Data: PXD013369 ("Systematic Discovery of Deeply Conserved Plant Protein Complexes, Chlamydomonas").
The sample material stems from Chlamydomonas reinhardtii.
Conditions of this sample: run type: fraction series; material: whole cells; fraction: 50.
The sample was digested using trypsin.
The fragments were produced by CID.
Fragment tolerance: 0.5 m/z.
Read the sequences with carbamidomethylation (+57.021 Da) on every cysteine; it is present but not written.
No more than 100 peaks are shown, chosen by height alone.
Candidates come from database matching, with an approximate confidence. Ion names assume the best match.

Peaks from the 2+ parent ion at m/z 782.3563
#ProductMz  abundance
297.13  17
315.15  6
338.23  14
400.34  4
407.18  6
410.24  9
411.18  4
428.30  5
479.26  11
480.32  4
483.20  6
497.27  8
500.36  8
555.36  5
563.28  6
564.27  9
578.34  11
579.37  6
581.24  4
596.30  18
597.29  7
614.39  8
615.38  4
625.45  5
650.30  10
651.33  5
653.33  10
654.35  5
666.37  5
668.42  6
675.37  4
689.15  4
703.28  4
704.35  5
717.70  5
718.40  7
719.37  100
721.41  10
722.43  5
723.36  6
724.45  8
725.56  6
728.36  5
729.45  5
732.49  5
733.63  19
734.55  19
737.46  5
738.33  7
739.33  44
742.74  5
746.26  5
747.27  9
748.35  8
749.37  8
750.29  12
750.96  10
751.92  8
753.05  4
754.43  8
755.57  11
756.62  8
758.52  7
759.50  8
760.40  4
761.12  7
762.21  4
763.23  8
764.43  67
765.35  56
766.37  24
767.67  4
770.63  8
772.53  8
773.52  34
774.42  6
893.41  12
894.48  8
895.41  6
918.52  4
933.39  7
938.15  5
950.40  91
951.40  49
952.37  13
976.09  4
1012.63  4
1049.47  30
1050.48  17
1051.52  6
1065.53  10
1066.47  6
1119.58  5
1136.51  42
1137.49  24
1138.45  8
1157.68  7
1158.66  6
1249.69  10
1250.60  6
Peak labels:
* 297.13 = b3-H2O+
* 315.15 = b3+
* 410.24 = b4-H2O+
* 428.30 = b4+
* 497.27 = b5-H2O+
* 563.28 = y4+
* 596.30 = b6-H2O+
* 614.39 = b6+
* 650.30 = y5+
* 651.33 = y5+ M+1
* 653.33 = b7-H2O+
* 747.27 = y6-NH3+
* 764.43 = y6+
* 773.52 = precursor-H2O++
* 893.41 = y7+
* 894.48 = y7+ M+1
* 933.39 = y8-NH3+
* 950.40 = y8+
* 951.40 = y8+ M+1
* 1049.47 = y9+
* 1050.48 = y9+ M+1
* 1119.58 = y10-NH3+
* 1136.51 = y10+
* 1137.49 = y10+ M+1
* 1249.69 = y11+
* 1250.60 = y11+ M+1
Leading candidate: EGQLSVGENSCLDR - 0.99
Molecular formula: C61H102N20O26S | Calculated monoisotopic mass: 1562.6995 Da | Precursor error: -0.9 ppm | Intensity explained: 42% | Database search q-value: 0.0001 | From protein: Mitochondrial import inner membrane translocase subunit (CHLRE_12g514900v5, A8JHD2) | Position in protein: 49-62 | Observed mass: 1562.698 Da | Residues the ladder does not order: E1-Q3, C11-R14